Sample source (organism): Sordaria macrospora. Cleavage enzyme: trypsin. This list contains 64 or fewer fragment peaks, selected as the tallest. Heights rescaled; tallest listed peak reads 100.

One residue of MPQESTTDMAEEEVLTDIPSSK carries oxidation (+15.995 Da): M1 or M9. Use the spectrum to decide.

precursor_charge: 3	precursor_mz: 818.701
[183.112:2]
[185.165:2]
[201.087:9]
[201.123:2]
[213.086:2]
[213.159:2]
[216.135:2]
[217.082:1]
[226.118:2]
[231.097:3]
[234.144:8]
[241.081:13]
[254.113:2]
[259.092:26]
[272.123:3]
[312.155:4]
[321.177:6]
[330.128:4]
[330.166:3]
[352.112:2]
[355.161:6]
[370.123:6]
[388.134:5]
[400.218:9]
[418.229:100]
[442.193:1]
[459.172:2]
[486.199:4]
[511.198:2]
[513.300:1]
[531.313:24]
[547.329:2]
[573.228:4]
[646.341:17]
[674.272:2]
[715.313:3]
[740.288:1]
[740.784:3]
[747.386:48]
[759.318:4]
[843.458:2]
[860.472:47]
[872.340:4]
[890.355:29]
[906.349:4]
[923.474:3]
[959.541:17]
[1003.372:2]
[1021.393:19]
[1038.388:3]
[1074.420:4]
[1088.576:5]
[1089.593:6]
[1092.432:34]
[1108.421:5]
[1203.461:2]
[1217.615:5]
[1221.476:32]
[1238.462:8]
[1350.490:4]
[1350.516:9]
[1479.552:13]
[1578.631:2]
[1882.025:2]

The modification sits at M9, so the peptide is MPQESTTDM[+15.9949]AEEEVLTDIPSSK. Fits M9, not M1: b4 at 486.199, b5 at 573.228 and b8 at 890.355.

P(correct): 0.99
Peaks accounted for: int VL-CO 185.165, int AE 201.087, int VL 213.159, y2-H2O 216.135, int ES 217.082, int PQ 226.118, int EE-CO 231.097, y2 234.144, int EE-H2O 241.081, int PSS-H2O 254.113, int EE 259.092, int PSS 272.123, int LTD-H2O 312.155, y3 321.177, int AEE 330.128, int LTD 330.166, int PQE 355.161, int EEE-H2O 370.123, int EEE 388.134, y4-H2O 400.218, y4 418.229, int PQES 442.193, int AEEE 459.172, b4 486.199, y5-H2O 513.300, y5 531.313, b5 573.228, y6 646.341, b6 674.272, y7 747.386, y8-NH3 843.458, y8 860.472, b8-H2O 872.340, b8 890.355, y9 959.541, y10 1088.576, b10 1108.421, y11 1217.615